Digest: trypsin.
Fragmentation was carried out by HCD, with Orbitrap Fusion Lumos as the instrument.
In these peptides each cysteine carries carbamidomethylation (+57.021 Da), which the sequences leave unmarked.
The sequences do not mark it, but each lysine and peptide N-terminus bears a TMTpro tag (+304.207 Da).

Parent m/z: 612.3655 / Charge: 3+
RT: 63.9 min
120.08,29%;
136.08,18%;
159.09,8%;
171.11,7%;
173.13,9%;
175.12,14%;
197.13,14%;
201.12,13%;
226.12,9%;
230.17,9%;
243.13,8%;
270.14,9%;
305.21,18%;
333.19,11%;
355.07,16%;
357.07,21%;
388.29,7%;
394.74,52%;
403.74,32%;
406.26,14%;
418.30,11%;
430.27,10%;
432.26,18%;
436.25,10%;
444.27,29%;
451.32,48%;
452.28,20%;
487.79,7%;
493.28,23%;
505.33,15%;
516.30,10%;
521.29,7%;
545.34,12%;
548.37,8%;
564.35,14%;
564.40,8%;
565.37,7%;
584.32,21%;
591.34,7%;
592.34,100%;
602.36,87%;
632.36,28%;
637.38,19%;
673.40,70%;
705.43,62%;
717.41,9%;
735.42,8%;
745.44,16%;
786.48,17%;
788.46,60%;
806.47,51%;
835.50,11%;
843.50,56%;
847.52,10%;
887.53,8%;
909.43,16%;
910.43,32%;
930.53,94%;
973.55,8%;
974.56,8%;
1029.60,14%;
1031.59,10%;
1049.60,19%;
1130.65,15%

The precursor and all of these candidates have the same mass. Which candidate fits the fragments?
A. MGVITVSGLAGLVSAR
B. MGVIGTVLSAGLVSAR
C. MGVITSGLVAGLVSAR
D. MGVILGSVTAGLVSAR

Result: A, MGVITVSGLAGLVSAR. Totals of matched b and y ions: 17 for A, 11 for B, 13 for C and 11 for D.

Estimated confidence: 90%
Marked peaks:
592.34	b3
930.53	y10
602.36	y6
673.40	y7
705.43	b4
788.46	b5-H2O
843.50	y9
806.47	b5
493.28	b2
1049.60	b8
432.26	y4
305.21	tag ion
786.48	y8
1130.65	y12
175.12	y1
1029.60	y11
564.35	a3
201.12	internal TV
545.34	y5
333.19	y3
436.25	b1
1031.59	b8-H2O
173.13	internal TV-CO
974.56	b7-H2O
887.53	b6-H2O
171.11	internal GL